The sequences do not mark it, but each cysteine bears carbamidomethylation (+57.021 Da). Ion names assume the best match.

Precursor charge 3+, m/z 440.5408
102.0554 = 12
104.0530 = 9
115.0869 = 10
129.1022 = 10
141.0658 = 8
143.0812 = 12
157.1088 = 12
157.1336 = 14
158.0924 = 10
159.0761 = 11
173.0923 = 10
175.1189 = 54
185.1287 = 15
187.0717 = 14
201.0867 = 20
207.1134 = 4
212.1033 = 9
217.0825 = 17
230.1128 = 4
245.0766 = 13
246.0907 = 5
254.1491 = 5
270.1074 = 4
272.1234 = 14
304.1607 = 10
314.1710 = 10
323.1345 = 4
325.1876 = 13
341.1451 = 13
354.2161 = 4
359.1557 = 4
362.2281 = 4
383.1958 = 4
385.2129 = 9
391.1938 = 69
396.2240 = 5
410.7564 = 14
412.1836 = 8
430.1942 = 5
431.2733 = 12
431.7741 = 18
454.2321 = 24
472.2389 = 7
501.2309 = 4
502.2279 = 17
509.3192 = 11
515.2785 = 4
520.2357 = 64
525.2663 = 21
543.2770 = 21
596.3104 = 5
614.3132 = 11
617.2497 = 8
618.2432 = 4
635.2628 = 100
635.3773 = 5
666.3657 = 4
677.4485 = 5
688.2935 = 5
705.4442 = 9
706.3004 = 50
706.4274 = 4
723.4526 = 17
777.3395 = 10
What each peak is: immonium E 102.0554, internal AA-28 115.0869, internal AS-18 141.0658, internal AA 143.0812, y1-18 157.1088, a2 157.1336, y1-17 158.0924, internal AS 159.0761, internal AE-28 173.0923, y1 175.1189, b2 185.1287, internal AD 187.0717, internal AE 201.0867, internal ASA-18 212.1033, internal ES 217.0825, internal ASA 230.1128, internal DE 245.0766, internal AEA 272.1234, y2 304.1607, b3 314.1710, internal AEAS 359.1557, y3 391.1938, b5-18 454.2321, b5 472.2389, y4-18 502.2279, a6 515.2785, y4 520.2357, b6-18 525.2663, b6 543.2770, b7 614.3132, y5-18 617.2497, y5 635.2628, y6-18 688.2935, y6 706.3004, y7 777.3395
Suggested sequence: LAEASAAADESER, 99%
Calculated mass: 1318.6001 Da; Precursor error: +0.4 ppm; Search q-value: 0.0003; Protein: Tropomyosin (PSYICH_LOCUS13789, A0A9P0GLQ4); Location: 113-125; Taxon: Psylliodes chrysocephalus

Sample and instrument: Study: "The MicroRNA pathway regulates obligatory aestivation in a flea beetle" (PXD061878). The sample comes from Psylliodes chrysocephalus. Recorded for this sample: material: whole body, adult females (pool of 4). The enzyme used for digestion was trypsin. Fragment spectra were generated by HCD and measured on Q Exactive.